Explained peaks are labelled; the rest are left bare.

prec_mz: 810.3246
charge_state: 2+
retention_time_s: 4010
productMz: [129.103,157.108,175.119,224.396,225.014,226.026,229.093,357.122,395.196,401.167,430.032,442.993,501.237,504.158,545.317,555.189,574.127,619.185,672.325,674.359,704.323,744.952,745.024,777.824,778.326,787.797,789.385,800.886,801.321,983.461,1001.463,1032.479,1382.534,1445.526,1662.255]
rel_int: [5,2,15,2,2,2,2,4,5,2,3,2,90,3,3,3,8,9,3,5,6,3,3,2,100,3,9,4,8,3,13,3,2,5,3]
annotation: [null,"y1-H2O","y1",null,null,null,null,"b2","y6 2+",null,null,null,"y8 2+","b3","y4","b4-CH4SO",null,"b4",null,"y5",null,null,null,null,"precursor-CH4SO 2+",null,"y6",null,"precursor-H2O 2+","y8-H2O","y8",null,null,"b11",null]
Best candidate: C[Nethylmaleimide]QM[Oxidation]DPDDEVRDR
Certainty: near certain, 99%
Formula: C62H98N20O27S2; Theoretical neutral mass: 1618.6352 Da; Precursor mass error: -0.3 ppm; Explained intensity: 82%; Backbone bonds with an ion: 7 of 11; Order not shown by the fragments: C1-Q2, P5-D6, V9-D11

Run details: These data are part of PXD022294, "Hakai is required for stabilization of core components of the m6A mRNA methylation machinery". Taxon: Drosophila melanogaster. Experimental condition: strain: S2R+; material: cells; genotype: control knockdown (lacZ dsRNA). Proteolysis: trypsin. Instrument and fragmentation method: Q Exactive Plus, HCD.